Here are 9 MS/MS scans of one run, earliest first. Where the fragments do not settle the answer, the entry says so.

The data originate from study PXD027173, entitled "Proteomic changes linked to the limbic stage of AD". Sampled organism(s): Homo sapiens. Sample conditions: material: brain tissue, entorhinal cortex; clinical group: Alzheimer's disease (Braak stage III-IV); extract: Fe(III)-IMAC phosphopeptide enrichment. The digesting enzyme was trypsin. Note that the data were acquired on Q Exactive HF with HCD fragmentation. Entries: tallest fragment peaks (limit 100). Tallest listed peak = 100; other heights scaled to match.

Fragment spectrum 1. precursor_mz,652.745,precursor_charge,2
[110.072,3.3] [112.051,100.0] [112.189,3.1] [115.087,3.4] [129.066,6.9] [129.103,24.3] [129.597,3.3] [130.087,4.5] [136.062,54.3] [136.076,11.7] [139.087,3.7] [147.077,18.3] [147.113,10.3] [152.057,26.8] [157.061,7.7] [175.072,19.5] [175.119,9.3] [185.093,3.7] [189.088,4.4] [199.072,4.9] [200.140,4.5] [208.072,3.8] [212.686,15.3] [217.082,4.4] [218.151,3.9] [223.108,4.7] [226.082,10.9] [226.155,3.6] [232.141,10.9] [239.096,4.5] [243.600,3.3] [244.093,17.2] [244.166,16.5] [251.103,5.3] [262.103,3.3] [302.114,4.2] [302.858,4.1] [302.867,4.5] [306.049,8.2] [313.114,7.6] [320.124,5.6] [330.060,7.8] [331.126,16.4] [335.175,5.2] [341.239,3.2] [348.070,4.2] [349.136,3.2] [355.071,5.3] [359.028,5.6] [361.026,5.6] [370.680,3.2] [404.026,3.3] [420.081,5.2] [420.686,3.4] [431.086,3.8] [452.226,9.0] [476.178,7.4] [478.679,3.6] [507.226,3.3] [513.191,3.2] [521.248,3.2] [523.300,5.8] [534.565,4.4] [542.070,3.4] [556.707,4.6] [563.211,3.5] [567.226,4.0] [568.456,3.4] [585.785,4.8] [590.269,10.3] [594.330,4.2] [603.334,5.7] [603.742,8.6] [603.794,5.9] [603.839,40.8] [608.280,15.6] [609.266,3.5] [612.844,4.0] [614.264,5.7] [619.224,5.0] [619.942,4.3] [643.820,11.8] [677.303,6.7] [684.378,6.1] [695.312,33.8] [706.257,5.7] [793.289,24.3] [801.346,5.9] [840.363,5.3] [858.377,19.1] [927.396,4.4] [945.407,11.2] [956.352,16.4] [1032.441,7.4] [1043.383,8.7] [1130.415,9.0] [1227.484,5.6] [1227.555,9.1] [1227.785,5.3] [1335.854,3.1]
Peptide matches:
1. SSSSYSSS(+79.97)GYGR	good, 95%
Taxon: Homo sapiens
What each peak is: {"695.31": "y7-H3PO4", "793.29": "y7", "175.07": "b2", "858.38": "y8-H3PO4", "147.08": "a2", "244.09": "b3-H2O", "956.35": "y8", "331.13": "b4-H2O", "608.28": "y6-H3PO4", "136.08": "immonium Y", "945.41": "y9-H3PO4", "232.14": "y2", "175.12": "y1", "1130.42": "y10", "452.23": "y4", "1043.38": "y9", "157.06": "b2-H2O", "1032.44": "y10-H3PO4", "706.26": "y6", "619.22": "y5", "556.71": "y10-H2O(2+)", "478.68": "y8(2+)", "262.10": "b3", "513.19": "y9-H2O(2+)", "349.14": "b4", "521.25": "y5-H3PO4"}

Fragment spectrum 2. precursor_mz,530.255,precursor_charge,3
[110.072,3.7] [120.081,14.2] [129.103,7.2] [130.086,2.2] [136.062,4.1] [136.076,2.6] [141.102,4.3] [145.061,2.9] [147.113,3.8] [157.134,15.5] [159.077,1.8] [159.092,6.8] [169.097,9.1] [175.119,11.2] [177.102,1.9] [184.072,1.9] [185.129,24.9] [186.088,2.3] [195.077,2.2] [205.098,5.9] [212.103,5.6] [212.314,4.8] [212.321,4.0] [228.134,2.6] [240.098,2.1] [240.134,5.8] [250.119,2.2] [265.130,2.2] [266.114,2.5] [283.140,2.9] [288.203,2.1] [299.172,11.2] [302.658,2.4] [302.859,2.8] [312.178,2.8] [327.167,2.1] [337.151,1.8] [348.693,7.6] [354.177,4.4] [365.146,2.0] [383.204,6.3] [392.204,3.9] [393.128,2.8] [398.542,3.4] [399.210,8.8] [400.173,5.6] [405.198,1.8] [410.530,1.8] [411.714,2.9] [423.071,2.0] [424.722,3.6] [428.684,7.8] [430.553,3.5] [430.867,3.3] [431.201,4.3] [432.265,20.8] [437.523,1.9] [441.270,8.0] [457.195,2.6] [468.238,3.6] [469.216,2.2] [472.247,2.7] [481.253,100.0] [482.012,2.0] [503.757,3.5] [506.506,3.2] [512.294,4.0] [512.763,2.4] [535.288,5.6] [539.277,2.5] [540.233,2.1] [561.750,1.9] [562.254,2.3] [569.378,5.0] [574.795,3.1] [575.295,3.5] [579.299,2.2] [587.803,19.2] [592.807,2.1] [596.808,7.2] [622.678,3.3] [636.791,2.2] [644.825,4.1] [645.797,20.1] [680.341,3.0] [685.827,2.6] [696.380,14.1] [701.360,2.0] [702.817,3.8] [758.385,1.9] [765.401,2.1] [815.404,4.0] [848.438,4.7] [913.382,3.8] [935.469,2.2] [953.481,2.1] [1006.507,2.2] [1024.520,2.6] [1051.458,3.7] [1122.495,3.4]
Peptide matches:
1. IANPAASTS(+79.97)PSLSHR	good, 95%
Taxon: Homo sapiens
What each peak is: {"185.13": "b2", "645.80": "y12(2+)", "157.13": "a2", "696.38": "y6", "299.17": "b3", "175.12": "y1", "399.21": "y3", "348.69": "y6(2+)", "596.81": "y12-H3PO4(2+)", "383.20": "y7-H3PO4(2+)", "240.13": "int PAA", "354.18": "int ANPA", "431.20": "y12(3+) iso1", "512.29": "y4", "702.82": "y13(2+)", "110.07": "immonium H", "1051.46": "y9", "1122.50": "y10", "430.87": "y12(3+)", "283.14": "int ANP", "312.18": "y2", "1024.52": "y10-H3PO4", "512.76": "y10-H3PO4(2+)", "562.25": "y10(2+) iso1", "636.79": "y12-H2O(2+)", "327.17": "int PAAS", "765.40": "y7-H3PO4", "953.48": "y9-H3PO4", "561.75": "y10(2+)"}

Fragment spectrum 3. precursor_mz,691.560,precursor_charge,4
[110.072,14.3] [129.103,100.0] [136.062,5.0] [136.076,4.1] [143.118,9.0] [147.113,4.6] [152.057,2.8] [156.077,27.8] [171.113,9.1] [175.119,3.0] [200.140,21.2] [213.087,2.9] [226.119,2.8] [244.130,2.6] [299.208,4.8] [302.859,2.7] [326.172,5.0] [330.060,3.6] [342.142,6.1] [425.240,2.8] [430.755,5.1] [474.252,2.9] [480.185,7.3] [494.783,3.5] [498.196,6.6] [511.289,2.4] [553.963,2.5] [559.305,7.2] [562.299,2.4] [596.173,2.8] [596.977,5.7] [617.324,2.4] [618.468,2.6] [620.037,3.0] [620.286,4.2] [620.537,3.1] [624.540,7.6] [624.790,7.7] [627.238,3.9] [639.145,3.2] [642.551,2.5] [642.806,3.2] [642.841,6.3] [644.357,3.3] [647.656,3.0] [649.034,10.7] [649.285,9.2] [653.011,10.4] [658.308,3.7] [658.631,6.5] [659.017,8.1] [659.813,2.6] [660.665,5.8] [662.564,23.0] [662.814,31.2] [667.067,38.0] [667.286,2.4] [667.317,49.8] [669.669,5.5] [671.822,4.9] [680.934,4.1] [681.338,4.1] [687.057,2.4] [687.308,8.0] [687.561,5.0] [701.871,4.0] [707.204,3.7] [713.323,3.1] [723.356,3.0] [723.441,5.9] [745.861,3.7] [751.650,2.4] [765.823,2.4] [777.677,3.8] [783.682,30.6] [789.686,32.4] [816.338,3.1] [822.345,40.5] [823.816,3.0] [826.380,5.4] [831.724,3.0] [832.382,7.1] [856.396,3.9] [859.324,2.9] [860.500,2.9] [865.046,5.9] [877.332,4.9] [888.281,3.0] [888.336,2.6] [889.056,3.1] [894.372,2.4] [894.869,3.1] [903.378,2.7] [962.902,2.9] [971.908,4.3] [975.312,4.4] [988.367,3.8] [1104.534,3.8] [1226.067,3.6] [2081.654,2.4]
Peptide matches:
1. VAKPDLVHQEAVDKEESYESS(+79.97)GEH	tentative, 60%
2. VAKPDLVHQEAVDKEESYES(+79.97)SGEH	tentative, 40%
Taxon: Homo sapiens
What each peak is (top candidate): {"667.32": "prec-H3PO4(4+) iso1", "822.35": "y21(3+)", "667.07": "prec-H3PO4(4+)", "156.08": "y1", "110.07": "immonium H", "649.03": "y22(4+)", "649.29": "y22(4+) iso1", "171.11": "b2", "143.12": "a2", "687.31": "prec-NH3(4+)", "559.31": "b10(2+)", "498.20": "y5-H3PO4", "342.14": "y3", "723.44": "b7", "865.05": "y22(3+)", "596.98": "b16(3+)", "430.76": "b8(2+)", "326.17": "int PDL", "687.56": "prec-NH3(4+) iso1", "877.33": "y8-H3PO4", "299.21": "b3", "975.31": "y8", "971.91": "y17-H3PO4(2+)", "136.08": "immonium Y", "680.93": "y17(3+)", "701.87": "b13(2+)", "627.24": "y6-H3PO4", "707.20": "y6-H2O", "494.78": "b9(2+)", "644.36": "b12(2+)", "888.28": "y7", "723.36": "b19(3+)", "823.82": "y14(2+)", "860.50": "b8", "596.17": "y5", "425.24": "int PDLV", "903.38": "y16-H3PO4(2+)", "888.34": "y15(2+)", "553.96": "b15(3+)", "562.30": "int PDLVH", "687.06": "prec-H2O(4+)", "751.65": "y19(3+)", "511.29": "b5"}

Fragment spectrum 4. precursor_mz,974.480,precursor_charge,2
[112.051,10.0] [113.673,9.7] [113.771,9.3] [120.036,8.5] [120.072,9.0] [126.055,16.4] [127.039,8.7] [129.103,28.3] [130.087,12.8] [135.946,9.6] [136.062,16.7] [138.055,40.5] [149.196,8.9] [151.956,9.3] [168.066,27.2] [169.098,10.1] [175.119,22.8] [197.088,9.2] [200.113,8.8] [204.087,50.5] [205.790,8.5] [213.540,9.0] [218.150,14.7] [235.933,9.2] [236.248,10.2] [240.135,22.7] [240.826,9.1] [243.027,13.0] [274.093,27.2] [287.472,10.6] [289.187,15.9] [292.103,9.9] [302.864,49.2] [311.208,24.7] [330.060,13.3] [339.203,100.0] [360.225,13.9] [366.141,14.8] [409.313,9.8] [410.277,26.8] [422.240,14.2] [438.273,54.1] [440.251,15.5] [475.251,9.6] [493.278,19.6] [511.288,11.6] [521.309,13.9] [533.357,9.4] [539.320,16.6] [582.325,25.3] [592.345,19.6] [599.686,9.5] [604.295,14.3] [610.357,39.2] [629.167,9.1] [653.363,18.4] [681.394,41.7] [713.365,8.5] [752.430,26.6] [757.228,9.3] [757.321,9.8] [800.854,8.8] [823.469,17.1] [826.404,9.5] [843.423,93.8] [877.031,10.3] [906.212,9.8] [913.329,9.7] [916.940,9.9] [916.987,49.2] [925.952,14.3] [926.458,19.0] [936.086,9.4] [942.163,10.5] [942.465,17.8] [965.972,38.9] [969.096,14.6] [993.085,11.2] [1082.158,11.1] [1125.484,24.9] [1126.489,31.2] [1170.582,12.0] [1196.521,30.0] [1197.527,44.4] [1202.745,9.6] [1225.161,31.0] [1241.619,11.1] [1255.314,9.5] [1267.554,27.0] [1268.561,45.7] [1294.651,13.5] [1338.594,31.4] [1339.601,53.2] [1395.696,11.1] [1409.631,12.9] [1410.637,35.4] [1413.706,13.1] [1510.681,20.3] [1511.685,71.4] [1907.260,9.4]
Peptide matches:
1. VPAAVTAAAATT(+79.97)PAAEDAAAK	good, 95%
Taxon: Homo sapiens
What each peak is: {"339.20": "b4", "843.42": "y9", "438.27": "b5", "1197.53": "y12 iso1", "681.39": "b8", "610.36": "b7", "1338.59": "y14", "1126.49": "y11 iso1", "1196.52": "y12", "129.10": "y1-H2O", "1267.55": "y13", "410.28": "a5", "752.43": "b9", "1125.48": "y11", "311.21": "a4", "240.14": "int PAA", "1510.68": "y16", "592.35": "b7-H2O", "926.46": "y10-H3PO4", "823.47": "b10", "539.32": "b6", "289.19": "y3", "440.25": "int PAAVT", "218.15": "y2", "604.30": "y6", "360.23": "y4", "521.31": "b6-H2O", "1409.63": "y15", "130.09": "y1-NH3", "511.29": "int PAAVTA", "475.25": "y5"}

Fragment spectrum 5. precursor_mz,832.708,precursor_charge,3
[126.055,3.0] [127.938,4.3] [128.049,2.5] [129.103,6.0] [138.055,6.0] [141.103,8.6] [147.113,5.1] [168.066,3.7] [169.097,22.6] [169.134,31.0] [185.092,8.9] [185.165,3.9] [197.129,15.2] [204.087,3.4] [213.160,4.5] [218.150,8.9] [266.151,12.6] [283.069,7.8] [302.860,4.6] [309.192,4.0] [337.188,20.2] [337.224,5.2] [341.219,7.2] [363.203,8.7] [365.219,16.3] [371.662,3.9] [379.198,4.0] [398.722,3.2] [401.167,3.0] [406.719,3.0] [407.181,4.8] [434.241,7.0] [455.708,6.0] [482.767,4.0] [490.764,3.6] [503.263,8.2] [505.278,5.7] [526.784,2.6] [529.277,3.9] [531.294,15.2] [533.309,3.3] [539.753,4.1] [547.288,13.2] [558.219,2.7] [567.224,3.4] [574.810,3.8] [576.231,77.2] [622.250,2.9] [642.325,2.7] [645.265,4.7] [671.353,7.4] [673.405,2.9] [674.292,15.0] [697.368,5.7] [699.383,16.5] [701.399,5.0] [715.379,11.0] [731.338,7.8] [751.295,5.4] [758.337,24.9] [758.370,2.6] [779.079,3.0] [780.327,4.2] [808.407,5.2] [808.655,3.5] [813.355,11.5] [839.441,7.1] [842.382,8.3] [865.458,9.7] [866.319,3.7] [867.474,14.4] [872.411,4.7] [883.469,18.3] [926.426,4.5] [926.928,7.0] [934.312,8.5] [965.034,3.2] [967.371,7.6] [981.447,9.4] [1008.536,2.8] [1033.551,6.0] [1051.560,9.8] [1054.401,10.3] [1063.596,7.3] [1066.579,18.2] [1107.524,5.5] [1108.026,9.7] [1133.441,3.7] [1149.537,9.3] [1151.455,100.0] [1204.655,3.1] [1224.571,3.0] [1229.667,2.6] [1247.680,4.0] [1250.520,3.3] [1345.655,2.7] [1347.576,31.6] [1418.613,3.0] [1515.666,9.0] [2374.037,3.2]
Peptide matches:
1. T(+79.97)TPPPAPAPAPAPVPSTDEC(+57.02)EDAK	tentative, 60%
2. TT(+79.97)PPPAPAPAPAPVPSTDEC(+57.02)EDAK	speculative, 35%
Taxon: Homo sapiens
What each peak is (top candidate): {"1151.46": "y10", "576.23": "y10(2+)", "1347.58": "y12", "169.13": "int PV-CO", "758.34": "y14(2+)", "169.10": "int PA", "337.19": "int PAPA", "883.47": "b10-H3PO4", "365.22": "int PAPV", "531.29": "int PPPAPA", "197.13": "int PV", "674.29": "y12(2+)", "547.29": "b6-H3PO4", "266.15": "int PPA", "813.36": "b8", "715.38": "b8-H3PO4", "1054.40": "y9", "1051.56": "b12-H3PO4", "1108.03": "y22(2+) iso1", "981.45": "b10", "1149.54": "b12", "1515.67": "y14", "218.15": "y2", "185.09": "b2-H3PO4", "363.20": "int PPPA", "141.10": "int PA-CO", "842.38": "y16(2+)", "283.07": "b2", "967.37": "y8", "926.93": "y18(2+) iso1", "434.24": "int PPAPA", "129.10": "y1-H2O", "505.28": "int PAPAPA", "1107.52": "y22(2+)", "751.30": "y6", "147.11": "y1", "645.27": "b6", "926.43": "y18(2+)", "1247.68": "b14-H3PO4", "379.20": "b4-H3PO4", "1133.44": "y10-H2O", "866.32": "y7", "567.22": "y10-H2O(2+)", "533.31": "int PAPAPV", "1250.52": "y11", "401.17": "int PSTD", "1418.61": "y13", "622.25": "y5", "1345.66": "b14"}

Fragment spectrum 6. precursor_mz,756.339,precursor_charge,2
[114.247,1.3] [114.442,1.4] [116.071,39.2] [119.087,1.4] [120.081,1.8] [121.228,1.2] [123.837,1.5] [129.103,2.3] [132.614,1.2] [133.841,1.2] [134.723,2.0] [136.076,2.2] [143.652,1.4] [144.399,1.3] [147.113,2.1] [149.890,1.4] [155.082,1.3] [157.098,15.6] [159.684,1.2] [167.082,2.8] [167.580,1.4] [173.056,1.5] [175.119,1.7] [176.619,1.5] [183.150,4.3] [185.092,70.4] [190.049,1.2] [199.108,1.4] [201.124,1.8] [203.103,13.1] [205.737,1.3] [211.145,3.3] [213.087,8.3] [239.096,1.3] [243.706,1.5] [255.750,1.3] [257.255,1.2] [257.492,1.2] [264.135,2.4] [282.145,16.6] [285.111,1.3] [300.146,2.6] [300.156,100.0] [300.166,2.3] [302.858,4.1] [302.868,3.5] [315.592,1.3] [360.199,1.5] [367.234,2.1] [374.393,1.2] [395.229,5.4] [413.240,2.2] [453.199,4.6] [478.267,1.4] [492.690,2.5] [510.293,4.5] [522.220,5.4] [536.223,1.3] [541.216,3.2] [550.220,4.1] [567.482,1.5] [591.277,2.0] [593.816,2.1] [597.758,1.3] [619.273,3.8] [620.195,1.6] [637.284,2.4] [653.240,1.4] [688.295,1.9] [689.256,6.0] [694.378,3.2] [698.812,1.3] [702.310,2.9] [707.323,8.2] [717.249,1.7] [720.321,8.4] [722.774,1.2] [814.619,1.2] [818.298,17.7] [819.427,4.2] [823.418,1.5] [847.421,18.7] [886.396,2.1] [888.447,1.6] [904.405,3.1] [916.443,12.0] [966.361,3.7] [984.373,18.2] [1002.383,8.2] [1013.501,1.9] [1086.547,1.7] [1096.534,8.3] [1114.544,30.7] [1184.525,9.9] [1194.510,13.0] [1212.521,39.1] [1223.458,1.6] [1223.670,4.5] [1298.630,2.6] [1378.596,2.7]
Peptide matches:
1. TPS(+79.97)PPEEPSPLPSP	fair, 80%
2. T(+79.97)PSPPEEPSPLPSP	speculative, 20%
Taxon: Homo sapiens
What each peak is (top candidate): {"300.16": "y3", "185.09": "y2-H2O", "116.07": "y1", "1212.52": "b11", "1114.54": "b11-H3PO4", "984.37": "b9-H2O", "818.30": "b7", "282.15": "y3-H2O", "203.10": "y2", "1194.51": "b11-H2O", "1184.53": "a11", "720.32": "b7-H3PO4", "1002.38": "b9", "689.26": "b6", "395.23": "y4-H2O", "453.20": "int PPEE", "510.29": "y5", "183.15": "int PL-CO", "211.15": "int PL", "694.38": "y7", "904.41": "b9-H3PO4", "1378.60": "b13-H2O", "1298.63": "b13-H3PO4", "637.28": "int PPEEPS", "413.24": "y4", "591.28": "b6-H3PO4", "717.25": "int PS(+79.97)PPEE", "823.42": "y8", "199.11": "b2"}

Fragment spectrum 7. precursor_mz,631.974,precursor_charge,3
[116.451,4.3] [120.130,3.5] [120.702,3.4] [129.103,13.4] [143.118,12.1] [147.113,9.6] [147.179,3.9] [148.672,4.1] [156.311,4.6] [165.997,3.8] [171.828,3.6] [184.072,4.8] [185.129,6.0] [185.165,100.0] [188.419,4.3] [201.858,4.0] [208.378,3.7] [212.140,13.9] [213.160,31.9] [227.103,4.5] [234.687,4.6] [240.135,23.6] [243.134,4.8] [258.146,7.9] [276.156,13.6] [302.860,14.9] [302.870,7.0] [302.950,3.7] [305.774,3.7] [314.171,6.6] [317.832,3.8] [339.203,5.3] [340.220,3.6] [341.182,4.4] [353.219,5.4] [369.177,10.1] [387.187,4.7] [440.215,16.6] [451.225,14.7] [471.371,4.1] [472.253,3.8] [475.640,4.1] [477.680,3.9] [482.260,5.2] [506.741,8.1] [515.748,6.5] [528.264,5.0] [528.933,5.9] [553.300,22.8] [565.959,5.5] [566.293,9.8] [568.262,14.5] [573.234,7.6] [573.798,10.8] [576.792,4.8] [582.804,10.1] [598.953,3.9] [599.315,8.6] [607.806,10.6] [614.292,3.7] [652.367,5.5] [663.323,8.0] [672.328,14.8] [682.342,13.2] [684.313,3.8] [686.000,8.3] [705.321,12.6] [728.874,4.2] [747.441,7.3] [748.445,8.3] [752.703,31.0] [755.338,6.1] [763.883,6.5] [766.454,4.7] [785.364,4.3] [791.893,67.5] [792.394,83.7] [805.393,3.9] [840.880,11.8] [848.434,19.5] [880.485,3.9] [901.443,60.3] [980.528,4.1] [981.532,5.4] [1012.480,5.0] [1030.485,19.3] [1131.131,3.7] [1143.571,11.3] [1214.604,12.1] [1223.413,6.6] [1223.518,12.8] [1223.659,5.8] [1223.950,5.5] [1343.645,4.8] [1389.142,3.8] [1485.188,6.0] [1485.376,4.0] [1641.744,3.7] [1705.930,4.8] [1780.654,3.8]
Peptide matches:
1. VLGS(+79.97)LEALEPVHYEEK selected as M+1	firm, 99%
Taxon: Homo sapiens
What each peak is: {"185.17": "a2", "792.39": "y14-H3PO4(2+) iso1", "791.89": "y14-H3PO4(2+)", "901.44": "y7", "213.16": "b2", "848.43": "y15-H3PO4(2+)", "1030.49": "y8", "672.33": "y11(2+)", "451.23": "y7(2+)", "568.26": "y4", "276.16": "y2", "129.10": "y1-H2O", "705.32": "y5", "1214.60": "y10", "840.88": "y14(2+)", "1143.57": "y9", "607.81": "y10(2+)", "147.11": "y1", "506.74": "y8-H2O(2+)", "663.32": "b12(2+)", "258.15": "y2-H2O", "314.17": "int LEA", "515.75": "y8(2+)", "755.34": "int PVHYEE", "185.13": "int AL", "652.37": "b7-H3PO4", "339.20": "b4-H3PO4", "1012.48": "y8-H2O", "243.13": "int LE", "1343.65": "y11", "387.19": "y3-H2O", "227.10": "int EP", "728.87": "y12(2+)"}

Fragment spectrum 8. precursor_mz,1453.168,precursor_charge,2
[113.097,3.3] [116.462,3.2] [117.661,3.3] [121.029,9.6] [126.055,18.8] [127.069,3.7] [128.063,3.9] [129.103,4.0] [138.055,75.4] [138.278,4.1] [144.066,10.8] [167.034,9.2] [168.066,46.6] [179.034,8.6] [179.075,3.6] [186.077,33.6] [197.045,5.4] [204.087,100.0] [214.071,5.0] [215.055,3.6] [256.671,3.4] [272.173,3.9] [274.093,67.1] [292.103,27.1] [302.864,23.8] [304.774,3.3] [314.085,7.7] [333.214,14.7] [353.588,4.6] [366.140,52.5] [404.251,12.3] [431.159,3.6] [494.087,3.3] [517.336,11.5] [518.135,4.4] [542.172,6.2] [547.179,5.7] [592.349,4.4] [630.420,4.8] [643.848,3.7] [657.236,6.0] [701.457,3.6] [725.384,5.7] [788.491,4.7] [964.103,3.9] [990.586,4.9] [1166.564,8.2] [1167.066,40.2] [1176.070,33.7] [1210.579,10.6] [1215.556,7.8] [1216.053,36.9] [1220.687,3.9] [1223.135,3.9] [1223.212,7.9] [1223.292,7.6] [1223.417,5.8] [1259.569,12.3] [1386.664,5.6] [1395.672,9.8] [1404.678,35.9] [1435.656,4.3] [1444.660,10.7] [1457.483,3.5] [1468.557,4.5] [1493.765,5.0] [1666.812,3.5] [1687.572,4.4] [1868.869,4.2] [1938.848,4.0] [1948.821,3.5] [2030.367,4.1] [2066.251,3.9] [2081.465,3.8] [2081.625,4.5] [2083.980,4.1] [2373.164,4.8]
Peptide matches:
1. T(+79.97)SSLSPGLNTSN(+0.98)GDGSETETTSAILASVK	tentative, 50%
2. T(+79.97)SSLSPGLN(+0.98)TSNGDGSETETTSAILASVK	speculative, 15%
3. TSSLS(+79.97)PGLNTSNGDGSETETTSAILASVK selected as M+1	speculative, 15%
Taxon: Homo sapiens
What each peak is (top candidate): {"1167.07": "y24-NH3(2+)", "333.21": "y3", "404.25": "y4", "517.34": "y5", "1444.66": "prec-NH3(2+)", "1210.58": "y25-NH3(2+)", "1166.56": "y24-H2O(2+)", "725.38": "b8-H3PO4", "1493.77": "y15", "990.59": "y10", "630.42": "y6", "788.49": "y8", "129.10": "y1-H2O", "1220.69": "y12", "701.46": "y7"}

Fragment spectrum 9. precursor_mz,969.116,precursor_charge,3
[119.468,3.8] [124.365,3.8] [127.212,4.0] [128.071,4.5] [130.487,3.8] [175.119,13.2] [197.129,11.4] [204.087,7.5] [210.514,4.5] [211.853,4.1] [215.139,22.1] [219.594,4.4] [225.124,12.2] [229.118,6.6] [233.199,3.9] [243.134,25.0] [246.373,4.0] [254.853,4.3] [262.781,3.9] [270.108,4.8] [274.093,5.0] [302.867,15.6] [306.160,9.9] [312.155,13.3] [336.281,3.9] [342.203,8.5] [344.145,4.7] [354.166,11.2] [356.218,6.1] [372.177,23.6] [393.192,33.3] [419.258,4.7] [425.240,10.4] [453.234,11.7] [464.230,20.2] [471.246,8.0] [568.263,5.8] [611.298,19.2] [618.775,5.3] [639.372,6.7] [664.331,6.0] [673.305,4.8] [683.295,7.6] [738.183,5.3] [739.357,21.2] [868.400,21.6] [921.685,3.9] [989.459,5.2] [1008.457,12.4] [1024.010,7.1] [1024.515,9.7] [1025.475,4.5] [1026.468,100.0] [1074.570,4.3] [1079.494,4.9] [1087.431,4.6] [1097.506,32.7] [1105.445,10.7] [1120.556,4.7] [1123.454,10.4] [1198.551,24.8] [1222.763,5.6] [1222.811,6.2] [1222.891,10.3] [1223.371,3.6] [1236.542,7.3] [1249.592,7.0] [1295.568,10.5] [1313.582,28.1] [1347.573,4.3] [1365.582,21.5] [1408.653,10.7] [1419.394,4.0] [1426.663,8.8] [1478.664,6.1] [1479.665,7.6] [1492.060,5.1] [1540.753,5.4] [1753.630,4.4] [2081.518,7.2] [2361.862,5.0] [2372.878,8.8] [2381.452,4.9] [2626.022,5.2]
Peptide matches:
1. EIEVDSS(+79.97)PSVLEILDTAGTEQFASMR selected as M+1	tentative, 50%
2. EIEVDSSPS(+79.97)VLEILDTAGTEQFASMR selected as M+1	tentative, 45%
What each peak is (top candidate): {"1026.47": "y9", "393.19": "y3", "1097.51": "y10", "1313.58": "y12", "243.13": "b2", "1198.55": "y11", "372.18": "b3", "215.14": "a2", "868.40": "y7", "1365.58": "b12", "739.36": "y6", "464.23": "y4", "611.30": "y5", "175.12": "y1", "1008.46": "y9-H2O", "225.12": "b2-H2O", "453.23": "b4-H2O", "354.17": "b3-H2O", "1105.45": "b10-H2O", "1408.65": "y13-H2O", "1295.57": "y12-H2O", "1123.45": "b10", "306.16": "y2", "1024.52": "y19-NH3(2+)", "1426.66": "y13", "342.20": "int IEV", "471.25": "b4", "1479.67": "b13 iso1", "1236.54": "b11", "1024.01": "y19-H2O(2+)", "639.37": "int PSVLEI", "229.12": "int EV", "356.22": "int LEI", "1478.66": "b13", "568.26": "b5-H2O", "1079.49": "y10-H2O", "673.31": "b6", "344.15": "int EVD", "1025.48": "b10-H3PO4", "1347.57": "b12-H2O"}